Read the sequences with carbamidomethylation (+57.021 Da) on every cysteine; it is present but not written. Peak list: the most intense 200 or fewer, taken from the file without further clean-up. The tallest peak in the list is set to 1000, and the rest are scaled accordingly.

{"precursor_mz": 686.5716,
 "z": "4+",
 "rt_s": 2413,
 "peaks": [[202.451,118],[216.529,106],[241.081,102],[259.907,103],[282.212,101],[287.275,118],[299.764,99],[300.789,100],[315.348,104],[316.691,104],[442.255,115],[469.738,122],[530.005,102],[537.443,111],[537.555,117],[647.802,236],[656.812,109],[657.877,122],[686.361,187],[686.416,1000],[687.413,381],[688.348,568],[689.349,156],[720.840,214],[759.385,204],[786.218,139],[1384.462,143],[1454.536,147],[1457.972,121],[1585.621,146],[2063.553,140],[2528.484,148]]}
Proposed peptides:
#1 DESIRVTHESSAQEGQTEAPSLDEK	60%
Precursor neutral mass: 2742.257 Da
Peak identities: 469.738 (b8++); 647.802 (b12-H2O++); 656.812 (b12++); 688.348 (y6); 689.349 (y6 isotope); 720.840 (b13++); 759.385 (y7)

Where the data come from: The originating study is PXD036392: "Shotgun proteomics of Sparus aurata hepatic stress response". The sample was taken from Sparus aurata. Sample details: material: liver; trial: overcrowding; time: 54 days. The proteins underwent trypsin digestion. The measurements were made on Q Exactive.